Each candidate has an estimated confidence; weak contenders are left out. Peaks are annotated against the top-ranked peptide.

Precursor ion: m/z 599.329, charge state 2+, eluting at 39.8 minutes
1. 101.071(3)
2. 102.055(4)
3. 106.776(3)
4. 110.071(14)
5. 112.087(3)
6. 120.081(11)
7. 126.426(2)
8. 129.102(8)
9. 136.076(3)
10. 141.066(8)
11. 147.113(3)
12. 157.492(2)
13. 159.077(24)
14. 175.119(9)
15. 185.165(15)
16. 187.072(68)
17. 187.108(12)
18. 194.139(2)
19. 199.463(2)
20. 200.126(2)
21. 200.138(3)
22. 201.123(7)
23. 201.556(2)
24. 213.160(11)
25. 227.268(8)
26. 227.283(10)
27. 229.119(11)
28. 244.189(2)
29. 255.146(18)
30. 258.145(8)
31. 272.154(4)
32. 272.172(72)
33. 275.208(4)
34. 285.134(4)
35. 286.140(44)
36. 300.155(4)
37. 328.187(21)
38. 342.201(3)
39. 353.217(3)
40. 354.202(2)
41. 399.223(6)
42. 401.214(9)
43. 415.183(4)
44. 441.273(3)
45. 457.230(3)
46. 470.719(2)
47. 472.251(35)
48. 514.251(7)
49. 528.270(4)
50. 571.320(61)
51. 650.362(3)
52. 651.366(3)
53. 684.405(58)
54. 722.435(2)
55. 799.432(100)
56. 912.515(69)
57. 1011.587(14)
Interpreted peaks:
m/z 102.055: imm(E)
m/z 112.087: imm(R-NH3)
m/z 159.077: a2
m/z 175.119: y1
m/z 185.165: internal VL-CO
m/z 187.072: b2
m/z 201.123: internal EV-CO
m/z 213.160: internal VL
m/z 229.119: internal EV
m/z 255.146: y2-NH3
m/z 258.145: a3
m/z 272.172: y2
m/z 286.140: b3
m/z 300.155: internal VAE
m/z 328.187: internal VLD
m/z 342.201: internal EVL
m/z 399.223: b4
m/z 401.214: y3
m/z 441.273: internal VLDI
m/z 457.230: internal EVLD
m/z 472.251: y4
m/z 514.251: b5
m/z 571.320: y5
m/z 684.405: y6
m/z 799.432: y7
m/z 912.515: y8
m/z 1011.587: y9
Likeliest peptide: GEVLDIVAEPR (99%)
Chemical formula: C52H88N14O18
Matched intensity: 83%

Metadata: Peptides were produced with trypsin as the protease. Peptide fragmentation: HCD.